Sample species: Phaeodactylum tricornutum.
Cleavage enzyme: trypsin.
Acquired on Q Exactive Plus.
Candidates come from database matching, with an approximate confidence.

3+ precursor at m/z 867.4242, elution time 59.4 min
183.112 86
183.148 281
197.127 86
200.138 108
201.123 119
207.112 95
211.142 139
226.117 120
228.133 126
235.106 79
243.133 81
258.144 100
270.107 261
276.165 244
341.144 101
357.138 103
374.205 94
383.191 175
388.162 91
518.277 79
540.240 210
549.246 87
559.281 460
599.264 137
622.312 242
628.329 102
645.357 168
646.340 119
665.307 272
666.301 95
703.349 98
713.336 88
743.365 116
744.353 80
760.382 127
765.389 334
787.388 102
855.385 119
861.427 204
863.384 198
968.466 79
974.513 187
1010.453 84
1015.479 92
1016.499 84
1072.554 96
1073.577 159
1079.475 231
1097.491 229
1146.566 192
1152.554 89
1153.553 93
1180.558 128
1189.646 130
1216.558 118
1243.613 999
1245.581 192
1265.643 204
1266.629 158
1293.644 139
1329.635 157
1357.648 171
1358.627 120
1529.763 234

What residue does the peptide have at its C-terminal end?
Lysine, written K.

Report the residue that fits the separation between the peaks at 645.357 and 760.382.
Here the gap is 115.025, a match for aspartate (D) with its residue mass of 115.027.

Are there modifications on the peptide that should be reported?
Yes, the following: oxidation on M1, carbamidomethylation on C7 and carbamidomethylation on D13.

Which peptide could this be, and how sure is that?
M[Oxidation]RLTQGC[Carbamidomethyl]FSFLPD[Carbamidomethyl]LTDQQIEK, probability 90%

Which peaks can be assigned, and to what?
645.357 y5+ | 760.382 y6+ | 861.427 y7+ | 974.513 y8+ | 1146.566 y9+ | 1243.613 y10+ | 622.312 y10++ | 518.277 b4+ | 646.340 b5+ | 703.349 b6+ | 863.384 b7+ | 1010.453 b8+ | 1097.491 b9+ | 549.246 b9++ | 1357.648 b11+ | 258.144 y2-H2O+ | 743.365 y6-NH3+ | 787.388 y13-NH3++ | 628.329 b5-H2O+ | 1079.475 b9-H2O+ | 540.240 b9-H2O++ | 1180.558 b10-CH4SO+ | 1293.644 b11-CH4SO+ | 1329.635 a11+ | 383.191 int. LPD[Carbamidomethyl] | 599.264 int. PD[Carbamidomethyl]LTD

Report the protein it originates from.
Multifunctional fusion protein (rbcS, Q9TK51), residues 1 to 21.

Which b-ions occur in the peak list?
b4, b5, b6, b7, b8, b9 and b11.

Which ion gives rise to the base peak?
Ion y10+ is the peak at m/z 1243.613: the last 10 residues (PDLTDQQIEK), charge 1+.